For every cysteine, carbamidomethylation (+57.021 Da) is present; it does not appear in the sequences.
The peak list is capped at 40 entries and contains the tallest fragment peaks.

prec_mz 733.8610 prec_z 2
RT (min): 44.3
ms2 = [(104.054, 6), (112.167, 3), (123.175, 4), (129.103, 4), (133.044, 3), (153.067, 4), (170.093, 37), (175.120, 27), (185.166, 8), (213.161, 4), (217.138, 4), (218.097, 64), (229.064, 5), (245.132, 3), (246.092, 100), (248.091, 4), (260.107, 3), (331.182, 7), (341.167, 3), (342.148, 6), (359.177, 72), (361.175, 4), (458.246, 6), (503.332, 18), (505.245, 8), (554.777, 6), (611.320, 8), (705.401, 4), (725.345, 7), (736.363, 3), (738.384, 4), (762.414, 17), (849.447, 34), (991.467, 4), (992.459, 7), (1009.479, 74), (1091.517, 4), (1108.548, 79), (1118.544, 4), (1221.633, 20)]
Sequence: NMIVCSGSDSLKR 0.99
Monoisotopic mass: 1465.7017 Da
Bonds covered: 7 of 12
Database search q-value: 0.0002
Protein's organism: Candida albicans
Measured neutral mass: 1465.707 Da
Residues the ladder does not order: N1-M2, G7-D9, S10-K12
Peak assignments: 104.05 = M immonium | 133.04 = C(cam) immonium | 175.12 = y1 | 185.17 = internal IV-CO | 213.16 = internal IV | 217.14 = internal MI-CO | 218.10 = a2 | 229.06 = b2-NH3 | 245.13 = internal MI | 246.09 = b2 | 260.11 = internal VC | 331.18 = a3 | 341.17 = b3-H2O | 342.15 = b3-NH3 | 359.18 = b3 | 458.25 = b4 | 503.33 = y4 | 505.25 = y9^2 | 554.78 = y10^2 | 611.32 = y11^2 | 725.35 = prec-NH3^2 | 762.41 = y7 | 849.45 = y8 | 991.47 = y9-H2O | 992.46 = y9-NH3 | 1009.48 = y9 | 1091.52 = y10-NH3 | 1108.55 = y10 | 1221.63 = y11

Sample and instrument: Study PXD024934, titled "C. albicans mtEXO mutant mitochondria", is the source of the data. Sample species: Candida albicans. The sample: material: isolated mitochondria; extract: FASP trypsin digest. Cleavage enzyme: trypsin. Recorded with HCD fragmentation (instrument: LTQ Orbitrap Elite).